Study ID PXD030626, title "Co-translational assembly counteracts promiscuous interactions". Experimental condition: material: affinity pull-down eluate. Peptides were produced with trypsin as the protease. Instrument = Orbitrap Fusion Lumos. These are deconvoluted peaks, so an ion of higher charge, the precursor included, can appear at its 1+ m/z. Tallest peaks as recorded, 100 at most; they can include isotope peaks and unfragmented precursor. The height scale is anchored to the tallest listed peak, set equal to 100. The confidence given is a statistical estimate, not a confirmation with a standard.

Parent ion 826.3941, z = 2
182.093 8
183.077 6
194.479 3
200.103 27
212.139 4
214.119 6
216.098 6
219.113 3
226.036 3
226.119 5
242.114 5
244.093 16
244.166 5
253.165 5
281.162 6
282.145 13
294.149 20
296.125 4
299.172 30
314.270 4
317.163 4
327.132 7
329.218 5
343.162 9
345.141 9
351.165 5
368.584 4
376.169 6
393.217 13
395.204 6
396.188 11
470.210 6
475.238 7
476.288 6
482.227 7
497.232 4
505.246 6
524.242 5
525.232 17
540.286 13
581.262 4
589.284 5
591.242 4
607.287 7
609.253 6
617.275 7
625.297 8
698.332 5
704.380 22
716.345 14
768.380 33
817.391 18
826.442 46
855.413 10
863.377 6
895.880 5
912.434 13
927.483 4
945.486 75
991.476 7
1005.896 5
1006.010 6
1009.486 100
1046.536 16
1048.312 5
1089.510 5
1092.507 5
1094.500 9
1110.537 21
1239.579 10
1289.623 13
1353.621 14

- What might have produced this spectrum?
  QAVNETPGSPMFVM(+15.99)K
Assignment confidence: confident
Next best: none in contention

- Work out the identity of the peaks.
  182.093 = b2-H2O; 183.077 = b2-NH3; 200.103 = b2; 214.119 = internal VN; 216.098 = internal NE-CO; 242.114 = internal PGS; 244.093 = internal NE; 281.162 = b3-H2O; 282.145 = b3-NH3; 294.149 = y2; 299.172 = b3; 327.132 = internal NET-H2O; 329.218 = y3-CH4SO; 343.162 = internal VNE; 345.141 = internal NET; 376.169 = internal PMF; 393.217 = y3; 395.204 = b4-H2O; 396.188 = b4-NH3; 470.210 = internal PGSPM; 475.238 = internal PMFV; 476.288 = y4-CH4SO; 505.246 = y9 2+; 524.242 = b5-H2O; 525.232 = b5-NH3; 540.286 = y4; 617.275 = internal PGSPMF; 625.297 = b6-H2O; 704.380 = y6-CH4SO; 768.380 = y6; 817.391 = precursor-H2O 2+; 855.413 = y7; 912.434 = y8; 945.486 = y9-CH4SO; 991.476 = y9-H2O; 1009.486 = y9; 1046.536 = y10-CH4SO; 1094.500 = b11-H2O; 1110.537 = y10; 1239.579 = y11; 1289.623 = y12-CH4SO; 1353.621 = y12